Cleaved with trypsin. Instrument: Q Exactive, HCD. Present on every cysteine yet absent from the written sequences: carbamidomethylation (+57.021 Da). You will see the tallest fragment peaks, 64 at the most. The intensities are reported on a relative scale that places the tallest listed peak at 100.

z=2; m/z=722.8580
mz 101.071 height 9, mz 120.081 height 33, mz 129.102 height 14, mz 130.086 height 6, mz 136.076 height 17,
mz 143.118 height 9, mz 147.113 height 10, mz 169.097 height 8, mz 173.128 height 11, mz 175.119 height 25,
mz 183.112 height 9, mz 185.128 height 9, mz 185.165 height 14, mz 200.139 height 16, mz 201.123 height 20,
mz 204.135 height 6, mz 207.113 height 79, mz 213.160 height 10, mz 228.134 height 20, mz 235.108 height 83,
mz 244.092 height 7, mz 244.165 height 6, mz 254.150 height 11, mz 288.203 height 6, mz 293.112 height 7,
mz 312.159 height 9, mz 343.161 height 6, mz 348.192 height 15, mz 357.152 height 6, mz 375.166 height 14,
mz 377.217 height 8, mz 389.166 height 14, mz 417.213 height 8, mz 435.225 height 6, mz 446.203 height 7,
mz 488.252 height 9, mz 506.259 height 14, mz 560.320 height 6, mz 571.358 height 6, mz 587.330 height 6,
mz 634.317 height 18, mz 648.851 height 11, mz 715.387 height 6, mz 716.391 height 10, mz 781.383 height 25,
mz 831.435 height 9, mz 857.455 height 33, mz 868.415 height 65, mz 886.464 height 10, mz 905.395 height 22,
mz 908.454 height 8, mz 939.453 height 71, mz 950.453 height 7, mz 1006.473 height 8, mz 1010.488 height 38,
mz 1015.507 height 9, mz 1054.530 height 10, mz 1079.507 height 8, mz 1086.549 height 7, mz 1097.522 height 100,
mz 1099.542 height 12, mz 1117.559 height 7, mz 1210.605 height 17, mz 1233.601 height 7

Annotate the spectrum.
y1 +R (175.119), y3 +TT (377.217), y5 +QE (634.317), y6 +F (781.383), y7 +S (868.415), y9 +AA (1010.488), y10 +S (1097.522), y11 +I (1210.605), b2 +SF (235.108), b3 +I (348.192), b4 +S (435.225), b5 +A (506.259), b9 (939.453), y10-H2O (1079.507), b4-H2O (417.213), b5-H2O (488.252), a2 (207.113), internal IS-CO (173.128), internal IS-H2O (183.112), internal IS (201.123), immonium Q (101.071), immonium F (120.081)

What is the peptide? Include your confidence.
SFISAASFQETTR (high, 99%)

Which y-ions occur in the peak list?
y1, y3, y5, y6, y7, y9, y10 and y11.

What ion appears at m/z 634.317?
Assignment for m/z 634.317: y5, i.e. the last 5 residues (QETTR), charge 1+.

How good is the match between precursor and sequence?
The calculated m/z is 722.8570, so the error is +1.4 ppm.

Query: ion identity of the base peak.
The m/z 1097.522 peak is y10, meaning the last 10 residues (SAASFQETTR), charge 1+.